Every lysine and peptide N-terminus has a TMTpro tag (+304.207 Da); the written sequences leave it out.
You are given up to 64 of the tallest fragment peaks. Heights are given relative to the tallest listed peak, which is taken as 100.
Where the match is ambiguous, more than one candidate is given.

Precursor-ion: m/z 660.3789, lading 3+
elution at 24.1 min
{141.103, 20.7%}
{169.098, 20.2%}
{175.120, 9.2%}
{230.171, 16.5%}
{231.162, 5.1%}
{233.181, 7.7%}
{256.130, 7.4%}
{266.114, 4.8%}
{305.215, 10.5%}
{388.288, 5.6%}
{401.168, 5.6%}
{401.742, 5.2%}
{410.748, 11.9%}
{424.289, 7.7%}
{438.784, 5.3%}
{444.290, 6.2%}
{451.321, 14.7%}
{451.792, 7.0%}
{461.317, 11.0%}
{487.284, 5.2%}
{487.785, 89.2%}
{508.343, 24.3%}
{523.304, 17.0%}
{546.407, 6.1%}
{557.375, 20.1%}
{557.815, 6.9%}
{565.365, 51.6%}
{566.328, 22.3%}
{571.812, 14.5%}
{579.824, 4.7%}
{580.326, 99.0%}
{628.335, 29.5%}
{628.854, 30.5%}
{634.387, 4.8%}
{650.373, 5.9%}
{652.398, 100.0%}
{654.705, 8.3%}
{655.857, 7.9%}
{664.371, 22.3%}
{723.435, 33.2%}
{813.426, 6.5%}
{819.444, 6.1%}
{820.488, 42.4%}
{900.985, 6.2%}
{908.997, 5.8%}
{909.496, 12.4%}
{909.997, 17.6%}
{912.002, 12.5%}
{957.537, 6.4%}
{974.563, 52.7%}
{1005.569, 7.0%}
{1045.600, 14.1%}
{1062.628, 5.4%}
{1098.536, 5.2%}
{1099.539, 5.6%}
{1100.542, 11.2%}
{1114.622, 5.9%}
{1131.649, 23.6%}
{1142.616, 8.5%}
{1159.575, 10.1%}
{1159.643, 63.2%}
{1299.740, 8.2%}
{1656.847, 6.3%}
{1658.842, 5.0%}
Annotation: y1 451.321, y2 508.343, y3 565.365, y4 652.398, y5 723.435, y6 820.488, y6^2+ 410.748, y8 1005.569, b1 461.317, b1^2+ 231.162, b6 974.563, b6^2+ 487.785, b7 1045.600, b7^2+ 523.304, b8 1159.643, b8^2+ 580.326, b9^2+ 628.854, b10^2+ 664.371, y4-H2O 634.387, y6-H2O^2+ 401.742, b2-NH3 557.375, b6-NH3 957.537, b8-NH3 1142.616, b8-NH3^2+ 571.812, b10-NH3^2+ 655.857, a2 546.407, a8 1131.649, parent-NH3^3+ 654.705, internal PA-CO 141.103, internal PA 169.098, internal PAS 256.130, internal PSTD 401.168, intact tag 305.215
Sequence: RIPSTDANPASGGK
Estimated confidence: confident, 99%
Elemental formula: C72[13C]14H145N21[15N]4O27; Calculated monoisotopic mass: 1978.1093 Da; Mass error: +2.8 ppm; Intensity explained: 76%; Bonds covered: 9 of 13; From protein: Ras-related protein Rab-22A (Rab22a, P35285); Protein positions: 165-178

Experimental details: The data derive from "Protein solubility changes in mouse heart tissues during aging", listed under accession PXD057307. The sample analysed here came from Mus musculus. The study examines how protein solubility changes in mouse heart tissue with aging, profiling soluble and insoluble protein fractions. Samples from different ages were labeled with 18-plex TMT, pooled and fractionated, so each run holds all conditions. Experimental condition: material: heart tissue; fraction: 40. Proteins were proteolysed with trypsin. Note that the data were acquired on Q Exactive HF with HCD fragmentation.